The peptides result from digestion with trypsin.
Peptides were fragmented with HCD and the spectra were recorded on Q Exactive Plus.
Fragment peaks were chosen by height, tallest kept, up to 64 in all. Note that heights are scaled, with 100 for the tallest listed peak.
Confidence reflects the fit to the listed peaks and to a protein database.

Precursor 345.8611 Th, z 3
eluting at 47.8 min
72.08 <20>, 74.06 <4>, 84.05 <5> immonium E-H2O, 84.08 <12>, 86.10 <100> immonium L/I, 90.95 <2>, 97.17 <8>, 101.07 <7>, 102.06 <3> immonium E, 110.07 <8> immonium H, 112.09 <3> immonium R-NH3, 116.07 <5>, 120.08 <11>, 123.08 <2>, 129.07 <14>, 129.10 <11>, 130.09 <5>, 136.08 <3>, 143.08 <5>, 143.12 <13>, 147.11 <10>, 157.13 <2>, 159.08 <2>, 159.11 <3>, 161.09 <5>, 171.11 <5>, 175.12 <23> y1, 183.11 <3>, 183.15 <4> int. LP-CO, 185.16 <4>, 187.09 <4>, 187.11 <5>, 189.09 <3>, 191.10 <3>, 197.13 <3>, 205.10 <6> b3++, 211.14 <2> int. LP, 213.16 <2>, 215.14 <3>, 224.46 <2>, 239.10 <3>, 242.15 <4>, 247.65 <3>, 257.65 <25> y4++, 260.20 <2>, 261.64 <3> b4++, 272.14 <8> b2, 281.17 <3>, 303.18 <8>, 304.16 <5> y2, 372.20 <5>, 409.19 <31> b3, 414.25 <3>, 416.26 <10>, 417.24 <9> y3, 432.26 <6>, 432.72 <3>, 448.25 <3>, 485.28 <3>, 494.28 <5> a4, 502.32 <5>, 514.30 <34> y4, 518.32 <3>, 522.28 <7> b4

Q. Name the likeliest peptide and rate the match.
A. {"DRHLPLER": "99%"}

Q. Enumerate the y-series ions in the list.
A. y1, y2, y3 and y4.

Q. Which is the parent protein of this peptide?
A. E3 ubiquitin-protein ligase listerin (Ltn1, Q9VW09), residues 1538 to 1545.